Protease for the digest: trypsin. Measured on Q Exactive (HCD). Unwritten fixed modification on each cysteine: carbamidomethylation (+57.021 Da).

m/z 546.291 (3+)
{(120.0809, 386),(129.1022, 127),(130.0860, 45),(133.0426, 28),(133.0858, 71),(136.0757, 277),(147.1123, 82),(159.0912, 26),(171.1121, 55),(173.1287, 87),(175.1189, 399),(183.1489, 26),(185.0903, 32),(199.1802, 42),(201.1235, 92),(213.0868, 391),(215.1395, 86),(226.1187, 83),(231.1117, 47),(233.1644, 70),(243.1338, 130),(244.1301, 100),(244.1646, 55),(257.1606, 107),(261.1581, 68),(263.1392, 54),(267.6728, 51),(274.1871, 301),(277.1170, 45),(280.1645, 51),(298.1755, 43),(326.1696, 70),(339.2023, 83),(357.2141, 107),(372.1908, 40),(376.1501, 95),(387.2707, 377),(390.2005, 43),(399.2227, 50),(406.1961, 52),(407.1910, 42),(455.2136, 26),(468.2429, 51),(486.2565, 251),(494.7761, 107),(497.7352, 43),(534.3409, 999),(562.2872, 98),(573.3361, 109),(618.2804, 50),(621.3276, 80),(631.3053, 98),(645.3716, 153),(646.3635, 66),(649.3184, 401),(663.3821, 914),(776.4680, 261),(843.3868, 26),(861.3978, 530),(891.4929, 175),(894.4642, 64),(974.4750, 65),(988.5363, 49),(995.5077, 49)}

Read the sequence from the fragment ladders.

With a charge of 3+, the precursor at m/z 546.291 amounts to 1635.851 Da as a neutral molecule.

The y ladder begins at 19.018 (water plus a proton) and is read from the C-terminus:
y1 175.1189: +156.1011 = R
y2 274.1871: +99.0682 = V
y3 387.2707: +113.0836 = L/I
y4 534.3409: +147.0702 = F
y5 663.3821: +129.0412 = E
y6 776.4680: +113.0859 = L/I
y7 891.4929: +115.0249 = D
y8 988.5363: +97.0434 = P
From the last y ion to the intact peptide (MH+): 648.32 = a stretch that the mass alone does not identify

b ions read from the N-terminal end; the starting point is a proton (1.007):
b2 244.1301: +243.1228 = a gap consistent with D + K, or R + S
b3 357.2141: +113.0840 = L/I
b4 486.2565: +129.0424 = E
b5 649.3184: +163.0619 = Y
b7 861.3978: +212.0794 = a gap consistent with D + P
b8 974.4750: +113.0772 = L/I

These steps get as far as {243.1228}LEYPDLEFLVR, leaving the gaps open. Read L as L or I.

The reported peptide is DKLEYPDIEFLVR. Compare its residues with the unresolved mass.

DK weighs 243.122, for the gap of 243.1228.
Total: 1635.851 Da calculated, 1635.851 Da from the precursor.

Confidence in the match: 0.99
Peaks accounted for: 120.0809 [imm. F]; 136.0757 [imm. Y]; 175.1189 [y1]; 185.0903 [internal-PD-CO]; 213.0868 [internal-PD]; 215.1395 [internal-LE-CO]; 226.1187 [b2-H2O]; 233.1644 [internal-FL-CO]; 243.1338 [internal-LE]; 244.1301 [b2]; 257.1606 [y2-NH3]; 261.1581 [internal-FL]; 267.6728 [y4++]; 274.1871 [y2]; 277.1170 [internal-EF]; 326.1696 [internal-PDI]; 339.2023 [b3-H2O]; 357.2141 [b3]; 372.1908 [internal-IEF-H2O]; 376.1501 [internal-YPD]; 387.2707 [y3]; 390.2005 [internal-IEF]; 406.1961 [internal-LEY]; 455.2136 [internal-PDIE]; 468.2429 [b4-H2O]; 486.2565 [b4]; 494.7761 [y8++]; 534.3409 [y4]; 621.3276 [a5]; 631.3053 [b5-H2O]; 645.3716 [y5-H2O]; 649.3184 [b5]; 663.3821 [y5]; 776.4680 [y6]; 843.3868 [b7-H2O]; 861.3978 [b7]; 891.4929 [y7]; 974.4750 [b8]; 988.5363 [y8]